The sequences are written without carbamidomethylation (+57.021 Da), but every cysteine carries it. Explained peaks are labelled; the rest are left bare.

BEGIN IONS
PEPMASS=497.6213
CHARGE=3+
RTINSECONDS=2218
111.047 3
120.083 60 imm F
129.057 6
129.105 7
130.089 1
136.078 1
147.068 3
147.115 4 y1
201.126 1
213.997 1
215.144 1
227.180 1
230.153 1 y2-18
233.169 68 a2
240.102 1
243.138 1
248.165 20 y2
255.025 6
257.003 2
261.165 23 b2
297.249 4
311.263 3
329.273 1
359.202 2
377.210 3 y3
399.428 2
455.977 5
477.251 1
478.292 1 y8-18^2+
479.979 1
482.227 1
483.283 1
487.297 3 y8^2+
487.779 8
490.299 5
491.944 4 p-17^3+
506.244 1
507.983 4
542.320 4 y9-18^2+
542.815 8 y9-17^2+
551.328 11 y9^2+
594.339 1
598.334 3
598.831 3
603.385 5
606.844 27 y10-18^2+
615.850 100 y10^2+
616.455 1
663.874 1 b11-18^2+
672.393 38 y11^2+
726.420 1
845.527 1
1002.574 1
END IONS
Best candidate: FLEQKNKLLETK
Assignment confidence: 0.90
Other candidates: none in contention
Modified residues: none | Formula: C68H115N17O20 | Calculated mass: 1489.8504 Da | Share of listed intensity explained: 80% | Neutral mass: 1489.842 Da | Stretches of unproven order: K5-L9

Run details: The sample analysed here came from Homo sapiens. The digest was prepared with trypsin. Peptides were fragmented with HCD.